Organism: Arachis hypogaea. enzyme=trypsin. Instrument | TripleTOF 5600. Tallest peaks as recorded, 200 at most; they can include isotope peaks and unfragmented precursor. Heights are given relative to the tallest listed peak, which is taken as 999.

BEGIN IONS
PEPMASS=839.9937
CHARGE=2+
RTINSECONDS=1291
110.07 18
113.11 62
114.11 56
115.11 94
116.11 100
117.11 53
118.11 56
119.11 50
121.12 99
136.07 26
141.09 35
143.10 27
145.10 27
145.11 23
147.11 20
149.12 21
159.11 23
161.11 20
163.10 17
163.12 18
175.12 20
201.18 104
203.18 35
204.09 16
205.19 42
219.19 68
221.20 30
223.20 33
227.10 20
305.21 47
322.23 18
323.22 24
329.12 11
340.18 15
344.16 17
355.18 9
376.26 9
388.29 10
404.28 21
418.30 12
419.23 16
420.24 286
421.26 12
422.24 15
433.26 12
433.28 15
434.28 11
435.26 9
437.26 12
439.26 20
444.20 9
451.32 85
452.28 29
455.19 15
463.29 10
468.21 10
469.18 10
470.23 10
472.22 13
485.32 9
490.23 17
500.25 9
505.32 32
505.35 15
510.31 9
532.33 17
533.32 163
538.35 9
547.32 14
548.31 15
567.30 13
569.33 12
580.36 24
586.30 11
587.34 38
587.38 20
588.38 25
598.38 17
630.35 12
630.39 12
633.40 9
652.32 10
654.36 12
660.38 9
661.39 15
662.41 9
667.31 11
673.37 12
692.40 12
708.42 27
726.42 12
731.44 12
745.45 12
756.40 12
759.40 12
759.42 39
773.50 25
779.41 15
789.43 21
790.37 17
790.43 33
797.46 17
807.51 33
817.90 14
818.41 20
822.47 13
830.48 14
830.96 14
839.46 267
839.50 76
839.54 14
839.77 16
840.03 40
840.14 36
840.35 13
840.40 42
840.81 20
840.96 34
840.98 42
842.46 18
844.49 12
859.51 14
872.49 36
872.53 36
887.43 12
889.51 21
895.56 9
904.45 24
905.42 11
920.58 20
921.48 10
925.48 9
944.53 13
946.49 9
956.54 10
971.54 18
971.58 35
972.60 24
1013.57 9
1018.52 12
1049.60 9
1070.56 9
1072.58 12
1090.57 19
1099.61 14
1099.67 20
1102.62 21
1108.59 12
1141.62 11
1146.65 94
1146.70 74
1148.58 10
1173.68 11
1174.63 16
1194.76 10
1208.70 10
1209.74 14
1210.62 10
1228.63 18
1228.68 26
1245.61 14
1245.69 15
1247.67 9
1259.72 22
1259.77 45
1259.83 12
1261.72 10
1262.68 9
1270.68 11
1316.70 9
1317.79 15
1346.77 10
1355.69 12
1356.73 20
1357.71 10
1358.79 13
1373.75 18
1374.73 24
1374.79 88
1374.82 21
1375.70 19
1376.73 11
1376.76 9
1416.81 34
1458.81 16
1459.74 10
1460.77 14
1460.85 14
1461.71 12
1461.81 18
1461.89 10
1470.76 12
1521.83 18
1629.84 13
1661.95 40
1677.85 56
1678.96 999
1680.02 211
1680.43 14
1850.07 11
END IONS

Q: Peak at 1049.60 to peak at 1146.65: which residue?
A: The gap equals 97.05 and corresponds to proline (P), which has a residue mass of 97.05.

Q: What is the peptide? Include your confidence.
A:
- (itraq8)-DLPELVQEK(itraq8), probability 99%

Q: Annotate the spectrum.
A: 420.24 is b1 | 533.32 is b2 | 116.11 is reporter | 121.12 is reporter | 1146.65 is y7 | 115.11 is reporter | 451.32 is y1 | 113.11 is reporter | 118.11 is reporter | 114.11 is reporter | 117.11 is reporter | 119.11 is reporter | 1259.77 is y8 | 759.42 is b4 | 872.49 is b5 | 971.58 is b6 | 807.51 is y4 | 505.32 is a2 | 452.28 is y5-NH3 2+ | 708.42 is y3 | 1228.68 is b8 | 580.36 is y2 | 920.58 is y5 | 439.26 is internal PELV | 630.39 is b3 | 1049.60 is y6

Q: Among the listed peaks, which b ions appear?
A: b1, b2, b3, b4, b5, b6 and b8.

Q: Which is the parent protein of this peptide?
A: Pentacotripeptide-repeat region of PRORP domain-containing protein (Ahy_B09g100236, A0A444XX80), residues 396 to 404; the same sequence is also encoded elsewhere (other genes: 2).

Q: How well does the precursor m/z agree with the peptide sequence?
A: By calculation the m/z is 839.9954, which means an error of -2.0 ppm.